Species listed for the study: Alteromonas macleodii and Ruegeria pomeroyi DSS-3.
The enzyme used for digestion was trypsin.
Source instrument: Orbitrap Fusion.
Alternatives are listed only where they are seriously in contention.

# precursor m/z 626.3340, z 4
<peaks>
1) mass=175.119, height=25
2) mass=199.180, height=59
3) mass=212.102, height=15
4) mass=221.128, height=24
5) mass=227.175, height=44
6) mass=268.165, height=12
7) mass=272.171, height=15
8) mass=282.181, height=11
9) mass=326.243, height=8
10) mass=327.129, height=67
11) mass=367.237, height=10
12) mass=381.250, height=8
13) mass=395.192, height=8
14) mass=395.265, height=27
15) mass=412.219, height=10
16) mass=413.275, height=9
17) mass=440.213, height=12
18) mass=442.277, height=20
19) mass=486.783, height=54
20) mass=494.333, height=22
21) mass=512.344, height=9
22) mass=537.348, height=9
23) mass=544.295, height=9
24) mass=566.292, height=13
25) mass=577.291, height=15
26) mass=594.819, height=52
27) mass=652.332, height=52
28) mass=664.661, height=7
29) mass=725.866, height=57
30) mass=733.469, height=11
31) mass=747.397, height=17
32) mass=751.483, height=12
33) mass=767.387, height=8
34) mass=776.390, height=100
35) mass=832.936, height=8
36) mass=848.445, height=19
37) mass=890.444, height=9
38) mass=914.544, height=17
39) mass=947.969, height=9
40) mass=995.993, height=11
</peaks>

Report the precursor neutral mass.
2501.307 Da, the result of (m/z minus 1.00728) times 4.

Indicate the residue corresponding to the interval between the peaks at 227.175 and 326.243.
The match is valine (V): gap 99.068, residue mass 99.068.

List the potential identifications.
  LIVSVPNDITFDTDSSTVRPGLR: firm, 99%

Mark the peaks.
776.390: y14²⁺; 327.129: int PND; 199.180: a2; 725.866: y13²⁺; 486.783: y9²⁺; 652.332: y12²⁺; 594.819: y11²⁺; 227.175: b2; 395.265: b4-H2O; 175.119: y1; 494.333: b5-H2O; 442.277: y4; 212.102: int PN; 440.213: int PNDI; 268.165: int PGL; 995.993: y18²⁺; 890.444: y16²⁺; 413.275: b4; 544.295: y10²⁺; 512.344: b5; 832.936: y15²⁺; 767.387: y14-H2O²⁺; 326.243: b3
Another precursor seems to contribute: RVPIALTYITGIGNTSAK, 3+, precursor 625.69. Ions: 537.348: b5; 577.291: y6; 747.397: y8; 751.483: b7; 848.445: y9; 914.544: b8